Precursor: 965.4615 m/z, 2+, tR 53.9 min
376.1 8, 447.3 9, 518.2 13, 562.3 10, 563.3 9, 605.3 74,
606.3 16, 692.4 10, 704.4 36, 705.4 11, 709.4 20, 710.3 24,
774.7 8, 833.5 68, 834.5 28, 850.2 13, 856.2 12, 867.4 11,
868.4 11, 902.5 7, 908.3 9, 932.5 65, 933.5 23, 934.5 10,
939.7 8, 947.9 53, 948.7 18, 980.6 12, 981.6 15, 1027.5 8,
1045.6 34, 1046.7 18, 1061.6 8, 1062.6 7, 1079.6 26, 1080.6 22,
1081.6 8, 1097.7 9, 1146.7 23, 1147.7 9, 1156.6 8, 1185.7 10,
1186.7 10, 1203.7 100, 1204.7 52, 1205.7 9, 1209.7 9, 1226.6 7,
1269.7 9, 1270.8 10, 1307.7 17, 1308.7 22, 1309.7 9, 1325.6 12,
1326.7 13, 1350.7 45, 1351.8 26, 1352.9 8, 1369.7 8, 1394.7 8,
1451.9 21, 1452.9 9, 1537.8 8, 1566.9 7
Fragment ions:
y3 +NDK 376.1
y4 +A 447.3
y5 +A 518.2
y6 +S 605.3
y7 +V 704.4
y8 +E 833.5
y9 +V 932.5
y10 +L 1045.6
y11 +T 1146.7
y12 +G 1203.7
y13 +F 1350.7
y14 +T 1451.9
b11 1097.7
b12 +E 1226.6
b13 +V 1325.6
y12-H2O 1185.7
y15-H2O²⁺ 774.7
b6-H2O 562.3
b7-H2O 709.4
b7-NH3 710.3
b9-H2O 867.4
b9-NH3 868.4
b10-H2O 980.6
b10-NH3 981.6
b11-H2O 1079.6
b13-H2O 1307.7
b13-NH3 1308.7
b14-H2O 1394.7
b16-NH3 1537.8
y6 M+1 606.3
y7 M+1 705.4
y8 M+1 834.5
y9 M+1 933.5
y10 M+1 1046.7
y11 M+1 1147.7
y12 M+1 1204.7
b13-NH3 M+1 1309.7
b13 M+1 1326.7
y13 M+1 1351.8
y14 M+1 1452.9
ID: GGSYNTFGTLVEVSAANDK (confident)
PTMs: none
Elemental formula: C83H128N22O31
Theoretical neutral mass: 1928.9116 Da
Mass error: -1.6 ppm
Share of listed intensity explained: 77%
Backbone bonds with an ion: 12 of 18
Measured neutral mass: 1928.908 Da
Order taken from the database: G1-N5, N17-K19

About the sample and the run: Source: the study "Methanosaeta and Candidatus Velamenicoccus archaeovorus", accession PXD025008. The sample: run type: fraction series; organism: Methanosaeta and Candidatus Velamenicoccus archaeovorus (enrichment culture); material: cells; medium: methanogenic medium with limonene as carbon source; extract: 10 000 S pellet (10kS cells); fraction: gel slice 04. Digestion protease: trypsin. Precursors were fragmented using CID; instrument: LTQ Orbitrap Velos. MS2 resolution: low (0.5 m/z tolerance).